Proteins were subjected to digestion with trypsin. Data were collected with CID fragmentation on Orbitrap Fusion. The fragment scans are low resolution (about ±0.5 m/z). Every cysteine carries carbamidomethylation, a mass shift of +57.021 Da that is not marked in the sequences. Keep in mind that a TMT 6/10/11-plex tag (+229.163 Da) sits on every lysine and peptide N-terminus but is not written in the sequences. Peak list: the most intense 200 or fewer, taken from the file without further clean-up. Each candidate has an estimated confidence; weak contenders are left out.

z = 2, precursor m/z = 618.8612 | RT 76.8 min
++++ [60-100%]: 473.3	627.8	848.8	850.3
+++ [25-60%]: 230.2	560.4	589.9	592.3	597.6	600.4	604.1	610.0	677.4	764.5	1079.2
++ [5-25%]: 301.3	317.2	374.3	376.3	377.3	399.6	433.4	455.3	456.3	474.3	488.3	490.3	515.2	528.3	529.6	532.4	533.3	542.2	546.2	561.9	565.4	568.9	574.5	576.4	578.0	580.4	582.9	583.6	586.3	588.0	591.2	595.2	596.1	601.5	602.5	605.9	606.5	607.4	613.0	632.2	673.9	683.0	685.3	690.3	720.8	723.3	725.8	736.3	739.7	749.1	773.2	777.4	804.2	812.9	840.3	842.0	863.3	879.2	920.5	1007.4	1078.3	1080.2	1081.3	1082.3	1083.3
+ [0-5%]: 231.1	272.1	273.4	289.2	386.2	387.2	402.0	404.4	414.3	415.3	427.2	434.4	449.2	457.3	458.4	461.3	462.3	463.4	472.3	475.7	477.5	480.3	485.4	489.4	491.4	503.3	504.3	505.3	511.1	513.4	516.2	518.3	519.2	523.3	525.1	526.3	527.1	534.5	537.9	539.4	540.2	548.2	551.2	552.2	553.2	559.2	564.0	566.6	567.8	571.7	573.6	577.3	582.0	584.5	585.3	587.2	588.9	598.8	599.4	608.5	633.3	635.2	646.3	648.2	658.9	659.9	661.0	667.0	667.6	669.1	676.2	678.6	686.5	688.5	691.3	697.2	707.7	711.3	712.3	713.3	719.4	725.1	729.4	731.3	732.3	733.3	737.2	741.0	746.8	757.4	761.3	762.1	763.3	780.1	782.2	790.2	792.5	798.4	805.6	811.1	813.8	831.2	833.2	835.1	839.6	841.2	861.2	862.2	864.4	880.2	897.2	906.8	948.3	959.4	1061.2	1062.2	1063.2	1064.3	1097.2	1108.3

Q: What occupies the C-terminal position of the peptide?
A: K, lysine.

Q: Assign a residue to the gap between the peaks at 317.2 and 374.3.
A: The spacing of 57.1 matches glycine (G), whose residue mass is 57.0.

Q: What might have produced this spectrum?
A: SGWGFPK (good)

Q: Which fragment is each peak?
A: 289.2: a(1); 317.2: b(1); 374.3: b(2); 376.3: y(1); 377.3: y(1) isotope; 473.3: y(2); 474.3: y(2) isotope; 532.4: a(3); 560.4: b(3); 610.0: precursor-H2O^2+; 677.4: y(4); 764.5: b(5); 920.5: y(6)

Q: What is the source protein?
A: m7GpppN-mRNA hydrolase (DCP2, Q8IU60), residues 122 to 128.

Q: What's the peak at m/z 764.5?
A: m/z 764.5, ion b(5), the first 5 residues (SGWGF), charge 1+.

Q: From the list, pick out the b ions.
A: b1, b2, b3 and b5.

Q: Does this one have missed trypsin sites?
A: No site was missed.